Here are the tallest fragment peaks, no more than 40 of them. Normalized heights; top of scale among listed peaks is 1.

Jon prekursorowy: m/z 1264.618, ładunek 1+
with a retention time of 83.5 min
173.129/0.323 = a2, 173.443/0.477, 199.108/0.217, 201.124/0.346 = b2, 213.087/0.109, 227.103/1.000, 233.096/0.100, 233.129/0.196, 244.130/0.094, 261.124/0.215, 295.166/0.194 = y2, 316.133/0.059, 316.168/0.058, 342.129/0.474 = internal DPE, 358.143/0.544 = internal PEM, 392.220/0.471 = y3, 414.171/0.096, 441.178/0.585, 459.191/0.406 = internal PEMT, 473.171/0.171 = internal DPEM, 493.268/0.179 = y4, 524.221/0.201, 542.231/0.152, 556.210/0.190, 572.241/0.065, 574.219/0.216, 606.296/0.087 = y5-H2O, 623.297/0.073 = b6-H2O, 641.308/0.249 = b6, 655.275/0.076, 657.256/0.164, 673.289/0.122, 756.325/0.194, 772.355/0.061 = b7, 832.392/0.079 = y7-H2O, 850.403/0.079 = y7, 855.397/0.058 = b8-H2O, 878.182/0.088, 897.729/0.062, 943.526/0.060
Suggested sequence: TVVDPEMTPYL, 0.99
PTMs: none
Calculated monoisotopic mass: 1263.6057 Da
Matched intensity: 44%
Cleavages seen: 6 of 10
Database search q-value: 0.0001
Neutral mass: 1263.611 Da
Residues whose order the peaks leave open: T1-V2, V3-D4, P5-E6, Y10-L11

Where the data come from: The biological material was derived from Homo sapiens. No enzymatic digestion preceded the measurement of these peptides. The data come from Orbitrap Fusion.